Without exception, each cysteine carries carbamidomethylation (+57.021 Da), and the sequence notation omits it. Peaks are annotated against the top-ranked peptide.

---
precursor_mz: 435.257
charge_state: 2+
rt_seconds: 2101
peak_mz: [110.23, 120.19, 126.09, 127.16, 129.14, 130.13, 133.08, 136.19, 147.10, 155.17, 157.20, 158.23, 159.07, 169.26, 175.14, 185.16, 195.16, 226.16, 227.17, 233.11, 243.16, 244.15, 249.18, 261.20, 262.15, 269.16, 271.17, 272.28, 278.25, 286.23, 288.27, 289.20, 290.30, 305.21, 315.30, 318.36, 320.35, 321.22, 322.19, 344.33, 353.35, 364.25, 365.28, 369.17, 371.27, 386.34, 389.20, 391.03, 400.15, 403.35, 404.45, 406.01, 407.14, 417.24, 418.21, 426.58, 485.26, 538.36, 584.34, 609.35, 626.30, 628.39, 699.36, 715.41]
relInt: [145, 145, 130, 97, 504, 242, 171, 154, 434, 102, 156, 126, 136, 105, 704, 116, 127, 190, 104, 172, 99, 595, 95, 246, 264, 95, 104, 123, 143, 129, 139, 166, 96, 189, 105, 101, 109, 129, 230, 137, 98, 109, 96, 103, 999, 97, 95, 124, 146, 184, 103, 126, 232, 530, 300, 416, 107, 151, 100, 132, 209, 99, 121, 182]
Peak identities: 147.10: y1 +K, 244.15: y2 +P, 315.30: y3 +A, 386.34: y4 +A, 485.26: y5 +V, 584.34: y6 +V, 699.36: y7 +D, 286.23: b2 +[+42.0106]-KD, 626.30: b6, 129.14: y1-H2O, 226.16: y2-H2O, 269.16: b2-NH3, 609.35: b6-NH3, 426.58: precursor-H2O++
Peptide matches:
- [+42.0106]-KDVVAAPK (90%)
Calculated monoisotopic mass: 868.5018 Da; Explained intensity: 26%; Backbone bonds with an ion: 7 of 7; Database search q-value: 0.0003

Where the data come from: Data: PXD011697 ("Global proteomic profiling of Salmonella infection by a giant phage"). Species sampled: Salmonella phage SPN3US. Recorded for this sample: material: cells; medium: M9CA medium with glucose. Protease: trypsin. Tandem mass spectra were obtained on Orbitrap Fusion Lumos. The fragment scans are low resolution (about ±0.5 m/z).